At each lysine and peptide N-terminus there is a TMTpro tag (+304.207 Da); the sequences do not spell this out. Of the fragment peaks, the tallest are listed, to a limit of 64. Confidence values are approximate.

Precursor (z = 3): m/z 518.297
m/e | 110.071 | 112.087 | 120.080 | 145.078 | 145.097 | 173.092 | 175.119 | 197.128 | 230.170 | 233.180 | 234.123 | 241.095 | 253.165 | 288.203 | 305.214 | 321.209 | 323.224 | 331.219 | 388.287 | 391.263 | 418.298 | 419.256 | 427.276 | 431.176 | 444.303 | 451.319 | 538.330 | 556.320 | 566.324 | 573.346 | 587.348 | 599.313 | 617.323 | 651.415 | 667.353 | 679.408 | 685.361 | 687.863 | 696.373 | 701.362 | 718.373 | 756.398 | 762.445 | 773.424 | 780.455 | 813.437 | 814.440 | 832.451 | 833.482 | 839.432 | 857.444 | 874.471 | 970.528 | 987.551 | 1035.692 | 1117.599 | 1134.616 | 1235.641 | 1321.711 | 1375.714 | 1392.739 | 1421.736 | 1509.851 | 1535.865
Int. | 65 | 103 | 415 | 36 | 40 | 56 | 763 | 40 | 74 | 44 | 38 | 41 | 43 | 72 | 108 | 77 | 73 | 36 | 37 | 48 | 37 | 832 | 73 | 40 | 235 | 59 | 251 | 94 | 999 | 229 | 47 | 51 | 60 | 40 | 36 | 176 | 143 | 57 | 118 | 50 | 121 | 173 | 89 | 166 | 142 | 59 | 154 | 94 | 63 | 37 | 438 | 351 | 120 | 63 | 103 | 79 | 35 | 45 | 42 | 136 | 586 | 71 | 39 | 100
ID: NFITAEELRR [very high, 99%]
Theoretical neutral mass: 1551.8694 Da; Intensity explained: 70%; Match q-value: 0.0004; Source protein: Alpha-actinin-4 (Actn4, P57780); Organism: Mus musculus; Residues the ladder does not order: A5-E6
Peak assignments:
mz,ion
112.087,Imm-R-NH3
120.080,Imm-F
145.097,int TA-CO
173.092,int TA
175.119,y1
305.214,whole tag
331.219,y2
391.263,a1
419.256,b1
427.276,y3-NH3
431.176,int TAEE
444.303,y3
538.330,a2
556.320,y4-NH3
566.324,b2
573.346,y4
651.415,a3
679.408,b3
685.361,y5-NH3
756.398,y6-NH3
762.445,b4-H2O
773.424,y6
780.455,b4
833.482,b5-H2O
857.444,y7-NH3
874.471,y7
970.528,y8-NH3
987.551,y8
1117.599,y9-NH3
1134.616,y9

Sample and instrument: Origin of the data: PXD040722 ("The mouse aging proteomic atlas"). Origin (species): Mus musculus. Conditions of this sample: strain: C57BL/6J; genotype: wild type; mixed in run: ages 6, 15, 24 and 30 months. The peptides come from proteins digested with trypsin. The spectra were recorded on Orbitrap Fusion Lumos.